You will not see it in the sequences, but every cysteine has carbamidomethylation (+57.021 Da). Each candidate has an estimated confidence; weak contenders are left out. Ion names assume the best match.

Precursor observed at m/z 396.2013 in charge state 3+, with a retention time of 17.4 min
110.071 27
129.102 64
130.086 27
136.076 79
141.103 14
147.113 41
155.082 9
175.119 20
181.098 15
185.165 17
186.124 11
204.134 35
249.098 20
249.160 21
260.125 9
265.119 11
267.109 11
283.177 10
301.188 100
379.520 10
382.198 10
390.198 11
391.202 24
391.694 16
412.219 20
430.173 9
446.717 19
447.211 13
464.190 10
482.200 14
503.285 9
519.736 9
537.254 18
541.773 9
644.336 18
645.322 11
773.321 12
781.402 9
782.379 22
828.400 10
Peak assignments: 110.071: immonium H, 129.102: y1-H2O, 130.086: y1-NH3, 136.076: immonium Y, 147.113: y1, 155.082: int(PG), 186.124: y2-H2O, 204.134: y2, 249.160: a2, 283.177: y3-H2O, 301.188: y3, 390.198: parent-H2O+++, 391.694: y7++, 412.219: y4-H2O, 446.717: y8-H2O++, 447.211: y8-NH3++, 482.200: int(HSQQ(+0.98)), 537.254: y9++, 645.322: y6, 782.379: y7
Peptide: LYQHSQQ(+0.98)PGK
How sure: low, 40%
Runners-up: LYQHSQ(+0.98)QPGK (very low, 35%); LYQ(+0.98)HSQQPGK (very low, 20%)
Protein's organism: Homo sapiens
Observed mass: 1185.582 Da

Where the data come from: Origin (species): Homo sapiens. Conditions of this sample: clinical group: histologically normal; time: adult; material: platelets; extract: SDS-PAGE gel protein fractionation; method: gel fractionation, LTQ Orbitrap Elite; fraction: 02. The proteins were cleaved with trypsin. Fragment ions were generated by HCD.